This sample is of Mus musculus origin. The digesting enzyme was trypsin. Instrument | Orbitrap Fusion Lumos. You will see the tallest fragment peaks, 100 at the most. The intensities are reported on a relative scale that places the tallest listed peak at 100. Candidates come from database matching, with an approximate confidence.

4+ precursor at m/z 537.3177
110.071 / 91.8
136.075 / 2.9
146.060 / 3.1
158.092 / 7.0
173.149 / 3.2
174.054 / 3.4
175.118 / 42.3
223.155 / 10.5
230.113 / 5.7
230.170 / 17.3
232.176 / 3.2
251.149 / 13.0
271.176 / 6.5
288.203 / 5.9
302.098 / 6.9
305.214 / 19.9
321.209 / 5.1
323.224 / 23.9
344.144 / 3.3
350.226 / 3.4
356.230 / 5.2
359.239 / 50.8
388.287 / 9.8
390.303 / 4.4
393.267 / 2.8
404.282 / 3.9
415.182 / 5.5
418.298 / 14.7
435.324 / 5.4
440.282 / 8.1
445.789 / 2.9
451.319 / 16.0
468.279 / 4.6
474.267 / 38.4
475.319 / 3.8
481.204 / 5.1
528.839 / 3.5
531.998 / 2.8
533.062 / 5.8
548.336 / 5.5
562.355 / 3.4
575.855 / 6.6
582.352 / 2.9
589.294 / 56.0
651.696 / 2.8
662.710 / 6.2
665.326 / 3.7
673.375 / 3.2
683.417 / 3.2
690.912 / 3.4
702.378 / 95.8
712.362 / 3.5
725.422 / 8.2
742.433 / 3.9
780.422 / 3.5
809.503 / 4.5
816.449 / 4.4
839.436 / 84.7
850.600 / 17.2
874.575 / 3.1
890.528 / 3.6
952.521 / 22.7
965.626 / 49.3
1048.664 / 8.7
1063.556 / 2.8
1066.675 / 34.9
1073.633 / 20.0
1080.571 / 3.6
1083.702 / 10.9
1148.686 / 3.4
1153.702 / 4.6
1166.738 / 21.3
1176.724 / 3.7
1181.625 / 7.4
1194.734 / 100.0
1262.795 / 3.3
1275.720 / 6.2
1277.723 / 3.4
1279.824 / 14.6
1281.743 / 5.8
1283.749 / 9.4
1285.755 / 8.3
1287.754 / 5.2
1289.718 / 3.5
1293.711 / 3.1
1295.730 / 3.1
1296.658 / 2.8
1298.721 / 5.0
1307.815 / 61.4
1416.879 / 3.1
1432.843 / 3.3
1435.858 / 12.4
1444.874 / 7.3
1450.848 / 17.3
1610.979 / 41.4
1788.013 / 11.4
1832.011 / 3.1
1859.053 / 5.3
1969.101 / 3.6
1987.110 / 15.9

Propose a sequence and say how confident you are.
[TMTpro]-LK[TMTpro]DTQLHLDDALR
ID confidence: 0.99

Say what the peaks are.
imm(H) 110.071, y1-NH3 158.092, y1 175.118, int LH-CO 223.155, int TQ 230.113, int LH 251.149, y2-NH3 271.176, y2 288.203, int DDA 302.098, tag ion 305.214, int LDD 344.144, y3 359.239, a1 390.303, int LDDA 415.182, b1 418.298, y4 474.267, int HLDD 481.204, prec-NH3++++ 533.062, int K[TMTpro]D 548.336, y5 589.294, y6 702.378, y7 839.436, b2 850.600, y8 952.521, b3 965.626, b4-H2O 1048.664, y9-NH3 1063.556, b4 1066.675, prec++ 1073.633, y9 1080.571, a5 1166.738, b5-H2O 1176.724, y10 1181.625, b5 1194.734, a6 1279.824, y11 1296.658, b6 1307.815, a7 1416.879, b7 1444.874, b10 1788.013, b11 1859.053

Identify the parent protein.
Myosin-2 (Myh2, G3UW82), residues 1657 to 1669; it is shared, with other genes numbering 4.